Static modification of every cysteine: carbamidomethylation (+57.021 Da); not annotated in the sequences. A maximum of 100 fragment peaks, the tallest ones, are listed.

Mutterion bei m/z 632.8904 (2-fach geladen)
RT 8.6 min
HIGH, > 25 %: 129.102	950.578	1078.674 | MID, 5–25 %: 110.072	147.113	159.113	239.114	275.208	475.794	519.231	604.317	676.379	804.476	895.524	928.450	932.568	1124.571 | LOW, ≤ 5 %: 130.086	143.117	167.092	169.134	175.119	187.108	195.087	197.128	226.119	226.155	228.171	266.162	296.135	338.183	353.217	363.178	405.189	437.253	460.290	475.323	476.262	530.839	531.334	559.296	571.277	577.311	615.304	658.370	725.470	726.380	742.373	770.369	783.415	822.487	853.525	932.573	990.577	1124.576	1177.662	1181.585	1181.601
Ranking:
1. SVKPGAHLTVKK (prob. 99%)
PTMs: none
Elemental formula: C57H101N17O15
Calculated mass: 1263.7663 Da
Precursor error: -0.0 ppm
Bond coverage: 7 of 11
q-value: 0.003
Peptide ends: one end was not made by the enzyme
Peak labels: 110.072 is immonium H, 129.102 is y1-H2O, 130.086 is y1-NH3, 147.113 is y1, 159.113 is a2, 187.108 is b2, 226.119 is int(PGA), 226.155 is int(KP), 228.171 is int(VK), 275.208 is y2, 363.178 is int(PGAH), 437.253 is b9-H2O(2+), 475.323 is y4, 475.794 is y9(2+), 476.262 is int(PGAHL), 530.839 is y10-H2O(2+), 577.311 is int(PGAHLT), 725.470 is y6, 853.525 is y8, 932.568 is y9-H2O, 950.578 is y9, 990.577 is b10, 1078.674 is y10

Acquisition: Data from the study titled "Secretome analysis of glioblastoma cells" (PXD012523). Organism: Homo sapiens. Conditioned medium filtered and concentrated (10 kDa), ethanol-precipitated, trypsin in-solution digest, SPE desalting; 1 µg peptide on nano-RSLC C18 50 cm, 180 min gradient, Q Exactive Plus, DDA top15 HCD. Sample details: strain: LN308 glioblastoma cell line; material: conditioned medium (secretome); medium: serum-free DMEM; extract: ethanol-precipitated proteins, tryptic digest. The digestion used trypsin.